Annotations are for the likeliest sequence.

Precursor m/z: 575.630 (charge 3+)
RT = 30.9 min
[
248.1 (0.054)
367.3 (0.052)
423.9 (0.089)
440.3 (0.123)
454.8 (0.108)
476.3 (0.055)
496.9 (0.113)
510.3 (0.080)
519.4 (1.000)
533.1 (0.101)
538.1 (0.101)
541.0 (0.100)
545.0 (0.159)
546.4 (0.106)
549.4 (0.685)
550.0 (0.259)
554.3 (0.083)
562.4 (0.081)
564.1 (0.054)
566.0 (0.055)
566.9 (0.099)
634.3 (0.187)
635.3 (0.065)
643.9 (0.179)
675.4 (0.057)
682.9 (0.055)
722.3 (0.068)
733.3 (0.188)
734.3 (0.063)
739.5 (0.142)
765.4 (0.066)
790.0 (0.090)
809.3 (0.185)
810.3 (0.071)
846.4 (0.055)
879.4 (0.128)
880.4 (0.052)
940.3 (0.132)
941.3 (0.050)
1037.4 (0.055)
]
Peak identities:
- 367.3: b6²⁺
- 423.9: b7²⁺
- 440.3: y7²⁺
- 496.9: y8²⁺
- 519.4: b4
- 546.4: y9²⁺ or b9²⁺
- 634.3: y5 or b5
- 682.9: b11²⁺
- 733.3: b6
- 734.3: b6+i
- 739.5: b12²⁺
- 765.4: y6
- 790.0: b13²⁺ or y13-H2O²⁺
- 846.4: b7
- 879.4: y7
- 880.4: y7+i
Top candidate: KFENDVLNMC(+57.02)IITK, near certain, 99%
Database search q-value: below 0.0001 | Taxon: Eubacterium limosum | Order not fixed by the main ion series: K1-N4, D5-V6, M9-I11, T13-K14

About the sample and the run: Sample from Eubacterium limosum. Sample conditions: strain: ATCC 8486; genome: CP019962.1; material: cells; treatment: gamma-butyrobetaine as growth substrate; dose: 50 mM; medium: defined anaerobic low salt medium. Digestion of the proteins employed trypsin. Spectra were acquired on Orbitrap Fusion. Fragment masses are of low resolution, good to about 0.5 m/z.